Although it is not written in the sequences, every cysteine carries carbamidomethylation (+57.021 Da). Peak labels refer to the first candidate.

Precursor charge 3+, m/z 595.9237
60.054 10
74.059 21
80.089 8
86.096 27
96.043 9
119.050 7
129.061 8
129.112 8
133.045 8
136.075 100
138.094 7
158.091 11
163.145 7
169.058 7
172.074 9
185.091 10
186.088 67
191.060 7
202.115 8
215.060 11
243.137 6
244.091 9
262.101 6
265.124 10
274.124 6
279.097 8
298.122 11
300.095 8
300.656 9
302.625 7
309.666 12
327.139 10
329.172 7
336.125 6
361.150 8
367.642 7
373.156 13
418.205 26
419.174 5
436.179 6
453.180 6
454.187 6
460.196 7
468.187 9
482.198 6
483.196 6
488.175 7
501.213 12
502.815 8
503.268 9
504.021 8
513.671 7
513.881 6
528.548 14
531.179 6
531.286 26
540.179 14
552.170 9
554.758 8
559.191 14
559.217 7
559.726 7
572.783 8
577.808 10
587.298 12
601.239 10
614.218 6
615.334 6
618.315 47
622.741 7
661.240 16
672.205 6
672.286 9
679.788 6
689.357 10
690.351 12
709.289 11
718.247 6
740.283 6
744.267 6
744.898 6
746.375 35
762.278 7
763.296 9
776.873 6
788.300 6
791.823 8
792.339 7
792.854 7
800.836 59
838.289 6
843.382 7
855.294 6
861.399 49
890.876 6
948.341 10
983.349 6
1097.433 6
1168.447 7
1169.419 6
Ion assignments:
m/z 136.08: Y immonium
m/z 186.09: b2
m/z 800.84: y14(2+)
m/z 861.40: y8
m/z 618.32: y5
m/z 746.38: y7
m/z 86.10: L/I immonium
m/z 418.21: y3
m/z 531.29: y4
m/z 74.06: T immonium
m/z 661.24: b6
m/z 501.21: b5
m/z 309.67: y5(2+)
m/z 158.09: a2
m/z 689.36: y6
m/z 185.09: int PS
m/z 300.66: y5-H2O(2+)
m/z 244.09: int NE
m/z 554.76: y10-NH3(2+)
m/z 129.11: R immonium
m/z 791.82: y14-H2O(2+)
m/z 279.10: int YD
m/z 169.06: b2-NH3
m/z 843.38: y8-H2O
m/z 792.34: y14-NH3(2+)
m/z 762.28: b7
m/z 1168.45: b11
m/z 483.20: b5-H2O
m/z 744.27: b7-H2O
Ranked matches: {"ANPSMCTYDGASINER": "99%"}
Calculated mass: 1784.7458 Da
Mass error: +2.0 ppm
Measured neutral mass: 1784.749 Da
Residues whose order the peaks leave open: A1-N2, P3-M5, N14-R16

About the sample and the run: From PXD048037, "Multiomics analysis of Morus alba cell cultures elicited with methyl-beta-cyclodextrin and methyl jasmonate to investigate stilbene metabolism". The specimen is from Morus alba. The sample was digested using trypsin. Setup: 6550 iFunnel Q-TOF LC/MS, CID.